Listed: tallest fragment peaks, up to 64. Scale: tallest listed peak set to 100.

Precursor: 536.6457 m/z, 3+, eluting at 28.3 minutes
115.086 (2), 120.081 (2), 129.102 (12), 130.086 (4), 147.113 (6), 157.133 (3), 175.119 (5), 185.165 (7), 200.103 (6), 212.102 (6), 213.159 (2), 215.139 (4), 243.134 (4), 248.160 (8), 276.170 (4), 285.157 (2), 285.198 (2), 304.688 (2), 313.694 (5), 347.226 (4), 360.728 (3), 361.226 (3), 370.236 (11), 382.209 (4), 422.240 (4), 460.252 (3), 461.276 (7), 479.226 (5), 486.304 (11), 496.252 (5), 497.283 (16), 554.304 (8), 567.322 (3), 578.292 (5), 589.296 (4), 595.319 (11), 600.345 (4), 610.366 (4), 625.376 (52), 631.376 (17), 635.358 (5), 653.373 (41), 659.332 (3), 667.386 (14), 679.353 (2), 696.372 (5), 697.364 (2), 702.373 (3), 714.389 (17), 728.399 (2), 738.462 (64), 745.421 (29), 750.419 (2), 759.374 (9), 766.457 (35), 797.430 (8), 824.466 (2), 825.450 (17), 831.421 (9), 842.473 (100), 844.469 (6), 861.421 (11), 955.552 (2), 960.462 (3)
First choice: RKPDGVLPNGLNVTK
Reliability: confident
Formula: C70H122N22O21 | Calculated mass: 1606.9155 Da | Explained intensity: 71% | Cleavages seen: 10 of 14 | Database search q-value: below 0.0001 | Taxon: Sordaria macrospora | Neutral mass: 1606.915 Da | Order not shown by the fragments: R1-D4, G10-L11
Peaks accounted for:
y1-H2O	129.102
y1-NH3	130.086
y1	147.113
int VL-CO	185.165
int PN	212.102
int VL	213.159
y2	248.160
int NGL	285.157
y3	347.226
int LPNG	382.209
y4	461.276
int PNGLN	496.252
b4	497.283
b5	554.304
int PNGLNV	595.319
a6	625.376
y6	631.376
b6-H2O	635.358
b6	653.373
y7-NH3	728.399
a7	738.462
y7	745.421
b7	766.457
y8-H2O	824.466
y8-NH3	825.450
y8	842.473
y9	955.552

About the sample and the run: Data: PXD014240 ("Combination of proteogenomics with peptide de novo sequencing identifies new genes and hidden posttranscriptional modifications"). Derived from Sordaria macrospora. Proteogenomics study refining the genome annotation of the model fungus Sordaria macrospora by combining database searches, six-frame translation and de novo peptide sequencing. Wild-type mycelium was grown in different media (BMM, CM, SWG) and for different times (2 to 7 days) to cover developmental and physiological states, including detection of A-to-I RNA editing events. For digestion, trypsin was used.